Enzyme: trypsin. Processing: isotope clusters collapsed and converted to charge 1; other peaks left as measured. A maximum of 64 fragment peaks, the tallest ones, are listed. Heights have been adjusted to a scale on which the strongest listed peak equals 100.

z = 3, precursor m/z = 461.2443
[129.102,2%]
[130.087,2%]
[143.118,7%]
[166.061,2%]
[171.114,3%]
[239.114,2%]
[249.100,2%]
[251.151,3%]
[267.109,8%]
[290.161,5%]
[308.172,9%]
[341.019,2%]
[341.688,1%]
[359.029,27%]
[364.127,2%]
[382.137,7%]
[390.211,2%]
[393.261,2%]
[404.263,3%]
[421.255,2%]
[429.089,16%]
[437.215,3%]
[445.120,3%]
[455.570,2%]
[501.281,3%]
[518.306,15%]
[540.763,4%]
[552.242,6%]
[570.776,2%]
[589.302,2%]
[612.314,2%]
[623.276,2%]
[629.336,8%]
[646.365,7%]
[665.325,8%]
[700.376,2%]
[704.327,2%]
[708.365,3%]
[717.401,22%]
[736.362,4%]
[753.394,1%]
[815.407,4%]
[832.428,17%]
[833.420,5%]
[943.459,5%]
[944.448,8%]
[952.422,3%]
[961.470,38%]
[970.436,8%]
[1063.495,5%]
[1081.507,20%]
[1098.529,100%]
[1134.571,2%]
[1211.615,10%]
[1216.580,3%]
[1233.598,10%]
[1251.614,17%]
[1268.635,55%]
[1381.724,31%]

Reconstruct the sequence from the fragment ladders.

With a charge of 3+, the precursor at m/z 461.2443 amounts to 1380.711 Da as a neutral molecule.

y ions in order from the C-terminus, measured from water plus a proton (19.018):
y 404.263: +385.245 = a gap (residues unknown)
y 518.306: +114.043 = N
y 646.365: +128.059 = Q
y 717.401: +71.036 = A
y 832.428: +115.027 = D
y 961.470: +129.042 = E
y 1098.529: +137.059 = H
y 1211.615: +113.086 = L/I
y 1268.635: +57.020 = G
From the final y ion to the whole peptide (MH+): 113.08 = L/I

The b ladder begins at 1.007 (a proton) and is read from the N-terminus:
b2 171.114: +170.107 = a gap that may be A + V, or G + L/I (this step gives no order)
b4 421.255: +250.141 = a gap that may be H + L/I (this step gives no order)
b6 665.325: +244.070 = a gap that may be D + E, or M(+15.99) + P (this step gives no order)
b7 736.362: +71.037 = A
b 1134.571: +398.209 = a gap (residues unknown)
Last b ion to whole peptide (MH+, less water): 229.14 = a gap that may be K + T (this step gives no order)

Given the precursor mass, the b ion at 1134.571 and the y ion at 404.263 break bonds that are 156.11 apart: R

These singly charged ions give only part of the sequence: LGLHEDAQNR(229.14 Da). I and L are not distinguished.

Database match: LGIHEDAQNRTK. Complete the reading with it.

TK accounts for the 229.14 gap (calc. 229.143).
The whole peptide comes to 1380.711 Da, against 1380.711 measured.

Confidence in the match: 99%
Peak assignments: {"y3": 404.26, "y4": 518.31, "y5": 646.37, "y6": 717.40, "y7": 832.43, "y8": 961.47, "y9": 1098.53, "y10": 1211.62, "y11": 1268.64, "b2": 171.11, "b4": 421.26, "b6": 665.33, "b7": 736.36, "b10": 1134.57, "y1-H2O": 129.10, "y1-NH3": 130.09, "y4-NH3": 501.28, "y5-NH3": 629.34, "y6-NH3": 700.38, "y7-NH3": 815.41, "y8-H2O": 943.46, "y8-NH3": 944.45, "y9-NH3": 1081.51, "y9-H2O²⁺": 540.76, "y11-NH3": 1251.61, "a2": 143.12, "a4": 393.26, "a7": 708.37, "parent-NH3³⁺": 455.57, "parent": 1381.72, "int(HE-CO)": 239.11, "int(HE-H2O)": 249.10, "int(IH)": 251.15, "int(HE)": 267.11, "int(GIH)": 308.17, "int(HED-H2O)": 364.13, "int(HED)": 382.14, "int(GIHE)": 437.22}